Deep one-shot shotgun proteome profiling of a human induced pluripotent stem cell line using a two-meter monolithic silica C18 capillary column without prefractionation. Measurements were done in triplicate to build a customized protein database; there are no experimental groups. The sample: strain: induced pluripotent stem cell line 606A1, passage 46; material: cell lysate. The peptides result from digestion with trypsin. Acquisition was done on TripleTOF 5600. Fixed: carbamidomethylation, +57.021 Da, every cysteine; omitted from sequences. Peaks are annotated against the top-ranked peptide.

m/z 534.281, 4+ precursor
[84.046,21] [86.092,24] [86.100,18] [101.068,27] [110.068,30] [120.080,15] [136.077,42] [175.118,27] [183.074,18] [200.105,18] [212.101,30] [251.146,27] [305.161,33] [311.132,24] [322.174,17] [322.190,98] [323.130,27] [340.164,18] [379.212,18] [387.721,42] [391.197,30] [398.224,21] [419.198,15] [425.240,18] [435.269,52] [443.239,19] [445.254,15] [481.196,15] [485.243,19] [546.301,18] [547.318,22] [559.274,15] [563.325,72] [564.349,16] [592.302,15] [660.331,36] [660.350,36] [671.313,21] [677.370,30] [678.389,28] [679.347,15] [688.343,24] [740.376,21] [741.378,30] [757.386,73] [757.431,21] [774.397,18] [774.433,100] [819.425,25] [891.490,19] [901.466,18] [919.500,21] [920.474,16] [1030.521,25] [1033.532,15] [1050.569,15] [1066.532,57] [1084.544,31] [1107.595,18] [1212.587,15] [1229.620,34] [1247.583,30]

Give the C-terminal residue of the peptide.
Arginine [R].

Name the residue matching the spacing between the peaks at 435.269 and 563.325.
With a residue mass of 128.059, glutamine (Q) matches the gap of 128.056.

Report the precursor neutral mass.
From (m/z − 1.00728) × 4 we get 2133.095 Da.

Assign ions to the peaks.
120.080 immonium F, 136.077 immonium Y, 175.118 y1, 183.074 b2-H2O, 212.101 internal-PN, 305.161 y2-NH3, 311.132 b3-H2O, 322.190 y2, 387.721 y6^2, 435.269 y3, 546.301 y4-NH3, 563.325 y4, 660.350 y5-NH3, 677.370 y5, 757.386 y6-NH3, 774.433 y6, 1033.532 y8-NH3, 1050.569 y8, 1066.532 b10-H2O, 1084.544 b10, 1107.595 y9, 1229.620 b11-H2O, 1247.583 b11

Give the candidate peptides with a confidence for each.
EAQTSFLHLGYLPNQLFR - 0.99

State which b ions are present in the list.
b10 and b11.

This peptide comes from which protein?
ATP-dependent RNA helicase DDX1 (DDX1, Q92499), residues 721 to 738.

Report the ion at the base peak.
m/z 774.433 is identified as y6, representing the last 6 residues (PNQLFR), charge 1+.